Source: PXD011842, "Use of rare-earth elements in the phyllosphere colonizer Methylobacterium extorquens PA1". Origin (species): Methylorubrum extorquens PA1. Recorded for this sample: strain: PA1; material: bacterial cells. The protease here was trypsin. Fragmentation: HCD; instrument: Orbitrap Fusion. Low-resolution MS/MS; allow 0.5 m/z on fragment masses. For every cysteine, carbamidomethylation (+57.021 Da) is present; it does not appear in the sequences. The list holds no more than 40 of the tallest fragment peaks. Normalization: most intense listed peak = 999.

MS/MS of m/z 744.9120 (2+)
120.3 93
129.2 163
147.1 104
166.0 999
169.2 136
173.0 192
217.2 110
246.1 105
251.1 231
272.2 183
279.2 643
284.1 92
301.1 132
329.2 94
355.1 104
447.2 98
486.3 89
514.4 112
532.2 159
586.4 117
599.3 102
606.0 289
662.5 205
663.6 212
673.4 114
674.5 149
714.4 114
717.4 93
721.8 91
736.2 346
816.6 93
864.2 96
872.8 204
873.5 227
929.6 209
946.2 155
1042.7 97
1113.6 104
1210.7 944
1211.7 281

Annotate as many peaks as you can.
y1+ 147.1
y6+ 673.4
y9+ 929.6
y10+ 1042.7
y11+ 1113.6
y12+ 1210.7
y12++ 606.0
y13++ 662.5
b1+ 166.0
b2+ 279.2
b4+ 447.2
b6+ 674.5
b8+ 816.6
b9+ 873.5
y1-H2O+ 129.2
y4-NH3+ 486.3
y5-NH3+ 599.3
a2+ 251.1
p-H2O++ 736.2
y12+ isotope 1211.7

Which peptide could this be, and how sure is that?
(fo)-HLPAINAAGIQEVK (confidence 0.85); another sequence or form (confidence 0.15)

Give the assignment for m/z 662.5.
m/z 662.5 = y13++; the last 13 residues (LPAINAAGIQEVK), charge 2+.